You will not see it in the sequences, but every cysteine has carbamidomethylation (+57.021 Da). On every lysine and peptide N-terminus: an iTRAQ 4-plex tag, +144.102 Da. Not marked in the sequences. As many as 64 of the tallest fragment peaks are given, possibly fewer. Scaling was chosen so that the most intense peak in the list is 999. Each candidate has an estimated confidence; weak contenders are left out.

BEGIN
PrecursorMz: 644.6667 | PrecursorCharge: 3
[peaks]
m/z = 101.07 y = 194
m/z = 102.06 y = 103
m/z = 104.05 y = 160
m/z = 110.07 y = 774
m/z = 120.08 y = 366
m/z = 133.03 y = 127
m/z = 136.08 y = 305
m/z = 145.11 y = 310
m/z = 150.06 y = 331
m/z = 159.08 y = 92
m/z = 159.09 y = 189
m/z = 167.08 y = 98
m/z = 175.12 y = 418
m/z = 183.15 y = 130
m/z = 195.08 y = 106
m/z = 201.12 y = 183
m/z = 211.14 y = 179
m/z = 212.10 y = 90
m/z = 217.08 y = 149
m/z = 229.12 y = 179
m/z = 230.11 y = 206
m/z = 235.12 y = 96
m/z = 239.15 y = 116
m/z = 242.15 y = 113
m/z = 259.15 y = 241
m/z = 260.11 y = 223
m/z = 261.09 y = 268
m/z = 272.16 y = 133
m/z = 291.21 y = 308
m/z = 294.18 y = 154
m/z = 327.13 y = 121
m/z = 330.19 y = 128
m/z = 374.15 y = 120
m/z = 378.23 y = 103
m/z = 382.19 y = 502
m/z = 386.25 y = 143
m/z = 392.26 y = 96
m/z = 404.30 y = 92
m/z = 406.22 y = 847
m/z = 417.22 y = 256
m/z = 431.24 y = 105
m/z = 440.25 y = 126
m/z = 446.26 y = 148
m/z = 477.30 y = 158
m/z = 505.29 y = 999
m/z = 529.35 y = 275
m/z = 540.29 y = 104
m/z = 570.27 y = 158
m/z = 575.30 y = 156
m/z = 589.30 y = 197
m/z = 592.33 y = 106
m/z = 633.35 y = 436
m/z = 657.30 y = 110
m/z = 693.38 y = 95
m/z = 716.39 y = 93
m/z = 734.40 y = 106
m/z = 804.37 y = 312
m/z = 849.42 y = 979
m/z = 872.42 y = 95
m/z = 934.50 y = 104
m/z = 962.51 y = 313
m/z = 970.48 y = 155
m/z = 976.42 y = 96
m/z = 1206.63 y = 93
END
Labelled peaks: {"y1": 150.06, "y5": 589.30, "y8": 970.48, "b1": 259.15, "b2": 406.22, "b3": 505.29, "b4": 633.35, "b5": 734.40, "b6": 849.42, "b7": 962.51, "b9": 1206.63, "y2-H2O": 260.11, "y2-NH3": 261.09, "b5-H2O": 716.39, "a2": 378.23, "a3": 477.30, "int. LP-CO": 183.15, "int. DL-CO": 201.12, "int. LP": 211.14, "int. QT-H2O": 212.10, "int. TD": 217.08, "int. DL": 229.12, "int. QT": 230.11, "int. HP": 235.12, "int. PFH": 382.19, "int. PLTQ": 440.25, "int. PFHPL": 592.33, "immonium Q": 101.07, "immonium M": 104.05, "immonium H": 110.07, "immonium F": 120.08, "tag ion": 145.11}
Putative peptide: NFVQTDLPFHPLTQM
Probability correct: 99%
Chemical formula: C86[13C]3H134N21[15N]O24S
Explained intensity: 65%
Bond coverage: 10 of 14
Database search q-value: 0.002
Protein match: Sortilin (Sort1, Q6PHU5)
Residues: 204-218
Species: Mus musculus
Neutral mass: 1930.978 Da
Specificity: one end was not made by the enzyme
Order not shown by the fragments: P8-F9, P11-Q14

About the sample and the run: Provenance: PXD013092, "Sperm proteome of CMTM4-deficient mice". The origin of the sample is Mus musculus. Conditions of this sample: material: sperm; itraq mix: Cmtm4 knockout and wild type. enzyme=trypsin. The instrument in this experiment was Q Exactive.